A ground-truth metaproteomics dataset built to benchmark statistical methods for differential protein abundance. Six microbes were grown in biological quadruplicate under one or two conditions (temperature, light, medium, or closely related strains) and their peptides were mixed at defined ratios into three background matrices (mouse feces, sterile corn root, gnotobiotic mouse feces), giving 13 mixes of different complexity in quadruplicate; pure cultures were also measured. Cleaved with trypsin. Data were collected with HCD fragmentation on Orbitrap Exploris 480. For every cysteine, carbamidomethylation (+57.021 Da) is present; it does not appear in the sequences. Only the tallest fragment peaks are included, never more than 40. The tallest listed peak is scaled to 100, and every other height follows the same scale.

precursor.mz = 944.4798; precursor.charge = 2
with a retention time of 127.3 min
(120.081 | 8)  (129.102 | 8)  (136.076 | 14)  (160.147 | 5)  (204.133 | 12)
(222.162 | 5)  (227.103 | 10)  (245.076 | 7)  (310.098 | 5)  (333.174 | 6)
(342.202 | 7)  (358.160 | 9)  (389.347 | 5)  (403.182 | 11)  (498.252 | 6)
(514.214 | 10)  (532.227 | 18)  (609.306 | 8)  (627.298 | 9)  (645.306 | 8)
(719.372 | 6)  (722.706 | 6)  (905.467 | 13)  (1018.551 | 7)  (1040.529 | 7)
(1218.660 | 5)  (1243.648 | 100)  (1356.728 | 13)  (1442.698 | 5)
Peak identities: 204.133 (y2 +GK) | 333.174 (y3 +E) | 719.372 (y6 +CIL) | 905.467 (y7 +W) | 1018.551 (y8 +L) | 1243.648 (y10 +PQ) | 1356.728 (y11 +L) | 403.182 (b4) | 532.227 (b5 +E) | 645.306 (b6 +L) | 1442.698 (b12) | 129.102 (y1-H2O) | 514.214 (b5-H2O) | 627.298 (b6-H2O) | 245.076 (DE internal) | 358.160 (LDE internal)
Call: SSLDELPQLWCILEGK
How sure: 50%
Other possibilities: SSLDELPQLWCIIEGK (confidence 50%)
I/L variants: identical fragment masses.